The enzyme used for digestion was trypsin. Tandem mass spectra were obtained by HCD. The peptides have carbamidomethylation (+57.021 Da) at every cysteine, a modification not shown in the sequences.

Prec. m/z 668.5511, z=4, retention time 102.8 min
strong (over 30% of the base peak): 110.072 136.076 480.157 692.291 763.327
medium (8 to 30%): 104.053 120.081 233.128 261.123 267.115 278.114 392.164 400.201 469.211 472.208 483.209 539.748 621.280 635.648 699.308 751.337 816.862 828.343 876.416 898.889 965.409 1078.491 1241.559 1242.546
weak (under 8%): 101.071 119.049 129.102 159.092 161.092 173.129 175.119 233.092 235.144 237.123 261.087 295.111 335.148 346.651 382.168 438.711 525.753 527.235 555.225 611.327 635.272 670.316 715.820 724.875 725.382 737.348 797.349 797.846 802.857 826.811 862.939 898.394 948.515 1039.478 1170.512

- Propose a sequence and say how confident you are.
  TYYRDEHIYPYMYLAGYHCR (0.99)

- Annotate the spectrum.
    104.053 immonium M
  110.072 immonium H
  136.076 immonium Y
  175.119 y1
  233.128 internal YP-CO
  237.123 a2
  261.123 internal YP
  267.115 internal YM-CO
  295.111 internal YM
  335.148 y2
  346.651 y5++
  382.168 y6++
  392.164 internal PYM
  438.711 y7++
  472.208 y3
  483.209 b7++
  539.748 b8++
  555.225 internal YPYM
  621.280 b9++
  635.272 y4
  692.291 y5
  699.308 b5
  715.820 y11++
  751.337 b11++
  763.327 y6
  797.349 y12++
  797.846 y12++ 13C
  816.862 b12++
  828.343 b6
  876.416 y7
  898.394 b13++
  898.889 b13++ 13C
  965.409 b7
  1039.478 y8
  1078.491 b8
  1170.512 y9
  1241.559 b9

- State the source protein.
  Menin (MEN1, O00255), residues 311 to 330.

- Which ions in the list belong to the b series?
  b5, b6, b7, b8, b9, b11, b12 and b13.

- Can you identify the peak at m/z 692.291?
  That's y5 at m/z 692.291, in other words the last 5 residues (GYHCR), charge 1+.

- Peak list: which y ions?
  y1, y2, y3, y4, y5, y6, y7, y8, y9, y11 and y12.